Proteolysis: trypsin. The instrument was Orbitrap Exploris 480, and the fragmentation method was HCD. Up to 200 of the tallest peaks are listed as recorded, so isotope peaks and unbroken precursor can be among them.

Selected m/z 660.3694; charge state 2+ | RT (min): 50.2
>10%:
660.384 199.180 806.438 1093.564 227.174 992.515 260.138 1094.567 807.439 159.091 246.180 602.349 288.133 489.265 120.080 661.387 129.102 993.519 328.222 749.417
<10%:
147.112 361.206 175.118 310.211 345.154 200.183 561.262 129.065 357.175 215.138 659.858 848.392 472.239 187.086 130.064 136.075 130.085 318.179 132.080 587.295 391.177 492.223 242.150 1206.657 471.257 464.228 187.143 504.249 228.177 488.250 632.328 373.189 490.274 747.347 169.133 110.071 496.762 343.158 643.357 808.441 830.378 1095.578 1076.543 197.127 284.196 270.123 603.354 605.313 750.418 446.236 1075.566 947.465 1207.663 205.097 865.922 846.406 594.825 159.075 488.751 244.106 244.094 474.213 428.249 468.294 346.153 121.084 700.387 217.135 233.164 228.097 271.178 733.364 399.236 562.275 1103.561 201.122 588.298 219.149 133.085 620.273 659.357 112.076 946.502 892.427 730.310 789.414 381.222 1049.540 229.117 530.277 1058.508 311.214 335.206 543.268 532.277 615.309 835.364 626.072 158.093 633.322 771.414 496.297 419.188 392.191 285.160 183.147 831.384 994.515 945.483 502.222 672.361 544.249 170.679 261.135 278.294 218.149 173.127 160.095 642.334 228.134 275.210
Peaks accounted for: y1 +K at 147.112, y2 +V at 246.180, y3 +D at 361.206, y4 +Q at 489.265, y5 +L at 602.349, y6 +F at 749.417, y7 +G at 806.438, y8 +W at 992.515, y8++ at 496.762, y9 +T at 1093.564, y10 +I at 1206.657, b2 +II at 227.174, b3 +T at 328.222, y1-H2O at 129.102, y1-NH3 at 130.085, y4-H2O at 471.257, y4-NH3 at 472.239, y7-NH3 at 789.414, y8-NH3++ at 488.250, y9-NH3 at 1076.543, y10-H2O++ at 594.825, b3-H2O at 310.211, a2 at 199.180, internal IT-CO at 187.143, internal IT-H2O at 197.127, internal GF at 205.097, internal IT at 215.138, internal LQ at 242.150, internal QD at 244.094, internal WG at 244.106, internal TW-CO at 260.138, internal TW-H2O at 270.123, internal TW at 288.133, internal GFL at 318.179, internal QDV at 343.158, internal TWG at 345.154, internal LQD at 357.175, internal WGF at 391.177, internal GFLQ at 446.236, internal TWGF at 492.223, imm F at 120.080, imm W at 159.091, imm F 13C at 121.084, imm W 13C at 160.095, a2 13C at 200.183, b2 13C at 228.177, b3-H2O 13C at 311.214, y8-NH3++ 13C at 488.751, y5 13C at 603.354, y6 13C at 750.418, y7 13C at 807.439, y7 13C2 at 808.441, y8 13C at 993.519, y8 13C2 at 994.515, y9 13C at 1094.567, y9 13C2 at 1095.578, y10 13C at 1207.663
Putative IDs:
- IITWGFLQDVK, probability 0.99
Mods: none | Elemental formula: C64H98N14O16 | Bonds covered: 10 of 10 | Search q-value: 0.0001 | Measured neutral mass: 1318.724 Da